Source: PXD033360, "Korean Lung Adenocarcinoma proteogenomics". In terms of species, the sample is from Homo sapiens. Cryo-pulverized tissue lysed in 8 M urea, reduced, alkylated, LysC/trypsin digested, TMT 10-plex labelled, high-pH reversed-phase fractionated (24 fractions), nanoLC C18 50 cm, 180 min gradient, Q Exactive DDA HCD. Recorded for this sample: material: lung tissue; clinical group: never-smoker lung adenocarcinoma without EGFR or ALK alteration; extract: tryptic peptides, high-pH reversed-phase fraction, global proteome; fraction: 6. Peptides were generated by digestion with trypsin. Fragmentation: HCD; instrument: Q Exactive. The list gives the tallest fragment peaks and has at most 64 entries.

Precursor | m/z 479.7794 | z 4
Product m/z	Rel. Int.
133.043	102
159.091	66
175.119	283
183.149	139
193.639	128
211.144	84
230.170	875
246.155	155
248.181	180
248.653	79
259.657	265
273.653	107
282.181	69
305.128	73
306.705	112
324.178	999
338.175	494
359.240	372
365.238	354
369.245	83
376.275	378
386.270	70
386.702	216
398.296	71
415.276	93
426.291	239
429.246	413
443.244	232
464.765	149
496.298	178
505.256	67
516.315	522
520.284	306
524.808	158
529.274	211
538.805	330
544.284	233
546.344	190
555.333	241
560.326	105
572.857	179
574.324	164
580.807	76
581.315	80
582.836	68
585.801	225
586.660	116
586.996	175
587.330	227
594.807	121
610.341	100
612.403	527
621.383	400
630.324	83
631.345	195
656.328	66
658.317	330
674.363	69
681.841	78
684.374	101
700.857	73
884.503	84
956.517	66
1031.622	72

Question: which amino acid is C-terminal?
Lysine, K.

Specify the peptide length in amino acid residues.
12 residues long.

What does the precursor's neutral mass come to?
Computed: 1915.088 Da. Method: (m/z − 1.00728) × 4.

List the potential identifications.
1. (+229.16)-RC(+57.02)EPIAMTVPRK(+229.16) (confidence 99%)

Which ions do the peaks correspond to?
whole tag 230.170
y3-NH3 612.403
y7++ 516.315
b3++ 338.175
y9++ 621.383
y1 376.275
b3-NH3 658.317
b7++ 544.284
b5++ 443.244
b8-H2O++ 585.801
b4++ 386.702
b2-NH3 529.274
y8++ 572.857
b1++ 193.639
b8++ 594.807
y3-NH3++ 306.705
b2++ 273.653
C(cam) immonium 133.043
y5++ 415.276
y7 1031.622
b1 386.270
internal-PIA 282.181
b6 956.517

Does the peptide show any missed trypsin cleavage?
Count: 2. Location: after R1 and R11.

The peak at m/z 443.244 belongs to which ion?
Peak at m/z 443.244, assigned b5++: the first 5 residues (RCEPI), charge 2+.